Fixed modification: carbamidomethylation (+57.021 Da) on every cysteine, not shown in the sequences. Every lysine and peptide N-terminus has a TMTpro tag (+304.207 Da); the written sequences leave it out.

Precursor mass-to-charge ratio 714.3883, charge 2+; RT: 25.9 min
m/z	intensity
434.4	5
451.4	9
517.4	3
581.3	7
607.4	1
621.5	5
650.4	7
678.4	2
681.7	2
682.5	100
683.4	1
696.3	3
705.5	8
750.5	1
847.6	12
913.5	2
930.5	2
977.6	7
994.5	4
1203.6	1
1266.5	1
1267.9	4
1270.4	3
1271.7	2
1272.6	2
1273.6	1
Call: EM(+15.99)PPSDK (prob. 0.95)
PTMs: oxidation on M2
Formula: C49[13C]14H104N10[15N]4O20S
Intensity explained: 25%
Protein: ATP-binding cassette sub-family F member 2 (ABCF2, Q9UG63)
Species: Homo sapiens
Precursor neutral mass: 1426.762 Da
Order not fixed by the main ion series: P4-D6
Peak assignments: 451.4 [y1], 581.3 [b2], 650.4 [a3], 678.4 [b3], 705.5 [p-H2O 2+], 847.6 [y5], 994.5 [y6]

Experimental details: This one is from Homo sapiens. Recorded for this sample: material: cultured cells; health: pancreatic ductal adenocarcinoma (KRAS mutant); extract: total peptides (global proteome); multiplexed conditions: SCH772984 1 uM vs vehicle (DMSO), 1 h and 24 h; fraction: 15. The proteins underwent trypsin digestion. Instrument and fragmentation method: Orbitrap Fusion Lumos, CID. Expect fragment mass errors of up to 0.5 m/z.